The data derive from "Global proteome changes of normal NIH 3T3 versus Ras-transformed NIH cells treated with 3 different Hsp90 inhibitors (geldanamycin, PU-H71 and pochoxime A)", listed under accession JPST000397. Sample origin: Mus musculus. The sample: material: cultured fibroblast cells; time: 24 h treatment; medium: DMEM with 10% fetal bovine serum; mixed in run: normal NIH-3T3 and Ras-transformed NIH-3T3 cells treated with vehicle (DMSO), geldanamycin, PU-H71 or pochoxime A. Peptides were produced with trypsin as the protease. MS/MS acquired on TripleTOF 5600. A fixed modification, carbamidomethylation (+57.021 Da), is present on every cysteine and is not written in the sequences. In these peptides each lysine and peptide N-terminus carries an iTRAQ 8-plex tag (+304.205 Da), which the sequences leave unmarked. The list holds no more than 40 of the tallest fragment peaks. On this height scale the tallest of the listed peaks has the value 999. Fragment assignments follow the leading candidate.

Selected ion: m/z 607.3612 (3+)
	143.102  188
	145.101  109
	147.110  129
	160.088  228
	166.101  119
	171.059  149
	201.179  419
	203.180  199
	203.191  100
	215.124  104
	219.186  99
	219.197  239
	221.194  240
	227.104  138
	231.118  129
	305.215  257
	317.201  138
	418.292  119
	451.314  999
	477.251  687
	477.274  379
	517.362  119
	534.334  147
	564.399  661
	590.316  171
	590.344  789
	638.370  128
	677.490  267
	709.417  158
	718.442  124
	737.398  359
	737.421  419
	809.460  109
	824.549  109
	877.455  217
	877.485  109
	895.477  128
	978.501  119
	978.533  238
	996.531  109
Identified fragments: y1 451.314; b3 590.344; y2 564.399; b4 737.421; y3 677.490; b7-H2O 978.533; a4 709.417; b6 895.477; y4 824.549; b7 996.531; b6-H2O 877.485
Likeliest peptide: GDLFASTFLIK
Estimated confidence: 99%
Lower-ranked matches: none close
Monoisotopic mass: 1819.0705 Da | Error: -4.8 ppm | Bond coverage: 7 of 10 | Species: Mus musculus | Measured neutral mass: 1819.062 Da | Order not fixed by the main ion series: G1-L3, A5-S6